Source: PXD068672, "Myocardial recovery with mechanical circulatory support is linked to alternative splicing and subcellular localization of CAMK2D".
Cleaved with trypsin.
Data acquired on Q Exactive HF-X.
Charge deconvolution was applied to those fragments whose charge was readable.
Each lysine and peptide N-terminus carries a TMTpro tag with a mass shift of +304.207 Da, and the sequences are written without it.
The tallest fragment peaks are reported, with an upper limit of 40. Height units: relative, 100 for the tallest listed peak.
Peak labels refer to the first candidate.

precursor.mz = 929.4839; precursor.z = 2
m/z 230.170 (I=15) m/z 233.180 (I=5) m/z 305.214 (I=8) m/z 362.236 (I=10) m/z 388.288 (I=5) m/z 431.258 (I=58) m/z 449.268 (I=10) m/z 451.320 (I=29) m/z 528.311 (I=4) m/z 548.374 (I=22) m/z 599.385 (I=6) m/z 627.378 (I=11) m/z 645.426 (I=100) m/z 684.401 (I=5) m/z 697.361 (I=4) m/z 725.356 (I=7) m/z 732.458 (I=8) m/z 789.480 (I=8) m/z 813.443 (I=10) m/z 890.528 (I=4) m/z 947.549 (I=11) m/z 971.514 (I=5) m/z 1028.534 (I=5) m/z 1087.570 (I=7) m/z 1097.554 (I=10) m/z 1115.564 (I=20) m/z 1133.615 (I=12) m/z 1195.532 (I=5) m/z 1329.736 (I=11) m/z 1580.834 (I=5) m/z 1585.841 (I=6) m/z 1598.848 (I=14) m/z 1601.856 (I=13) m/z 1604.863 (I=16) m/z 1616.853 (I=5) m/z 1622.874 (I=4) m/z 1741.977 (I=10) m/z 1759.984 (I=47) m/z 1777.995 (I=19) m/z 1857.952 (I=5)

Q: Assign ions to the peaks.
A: 645.426 = y3 | 431.258 = b2-H3PO4 | 451.320 = y1 | 548.374 = y2 | 1115.564 = b10-H3PO4 | 1133.615 = y9 | 627.378 = b4-H3PO4 | 947.549 = y7 | 1329.736 = y11 | 362.236 = b1 | 813.443 = b6-H3PO4 | 305.214 = whole tag | 732.458 = y4 | 789.480 = y5 | 725.356 = b4 | 1857.952 = precursor | 1028.534 = b9-H3PO4 | 684.401 = b5-H3PO4 | 1195.532 = b10-H2O | 971.514 = b8-H3PO4 | 528.311 = b3-H3PO4 | 697.361 = a4 | 890.528 = y6

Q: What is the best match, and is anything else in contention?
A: GS(ph)PVGEGTGSPPK (prob. 99%)

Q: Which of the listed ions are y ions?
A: y1, y2, y3, y4, y5, y6, y7, y9 and y11.

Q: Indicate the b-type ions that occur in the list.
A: b1 and b4.

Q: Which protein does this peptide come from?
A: Alpha-adducin (ADD1, P35611), residues 357 to 369.

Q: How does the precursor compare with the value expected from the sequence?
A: By calculation the m/z is 929.4838, which means an error of +0.1 ppm.